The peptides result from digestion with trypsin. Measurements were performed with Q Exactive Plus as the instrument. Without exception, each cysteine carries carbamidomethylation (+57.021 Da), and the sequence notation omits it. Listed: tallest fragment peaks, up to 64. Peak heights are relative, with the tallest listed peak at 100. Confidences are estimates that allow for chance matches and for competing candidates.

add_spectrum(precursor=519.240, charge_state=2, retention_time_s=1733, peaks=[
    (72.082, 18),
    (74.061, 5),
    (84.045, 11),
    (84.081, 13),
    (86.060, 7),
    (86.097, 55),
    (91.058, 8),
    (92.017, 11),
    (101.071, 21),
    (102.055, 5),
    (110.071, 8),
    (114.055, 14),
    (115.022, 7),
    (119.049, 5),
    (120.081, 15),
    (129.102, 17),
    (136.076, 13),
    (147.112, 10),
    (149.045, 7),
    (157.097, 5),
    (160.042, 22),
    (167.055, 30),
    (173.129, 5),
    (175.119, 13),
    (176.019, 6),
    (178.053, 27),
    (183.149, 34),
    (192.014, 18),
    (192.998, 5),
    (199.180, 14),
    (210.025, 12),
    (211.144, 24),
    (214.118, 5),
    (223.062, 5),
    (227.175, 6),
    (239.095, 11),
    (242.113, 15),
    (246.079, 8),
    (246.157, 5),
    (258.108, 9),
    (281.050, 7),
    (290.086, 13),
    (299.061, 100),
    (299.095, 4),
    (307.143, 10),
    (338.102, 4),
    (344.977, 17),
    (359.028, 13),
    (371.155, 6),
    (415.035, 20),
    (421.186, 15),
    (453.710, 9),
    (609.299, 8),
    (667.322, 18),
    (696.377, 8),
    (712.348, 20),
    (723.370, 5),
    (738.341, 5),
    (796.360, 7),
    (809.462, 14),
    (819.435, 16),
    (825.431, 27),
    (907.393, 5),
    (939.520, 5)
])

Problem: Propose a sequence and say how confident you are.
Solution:
  (+42.01)-AQEFVNCK (0.99)

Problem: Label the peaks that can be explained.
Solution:
imm(Q)	101.07
imm(V)	72.08
y5	667.32
y1-H2O	129.10
b2	242.11
imm(F)	120.08
y3	421.19
b1	114.06
imm(K-NH3)	84.08
imm(E-H2O)	84.05
y2	307.14
y1	147.11
y7-H2O^2+	453.71
a1	86.06
y6	796.36
b3	371.16
y7-NH3	907.39
imm(E)	102.06
a2	214.12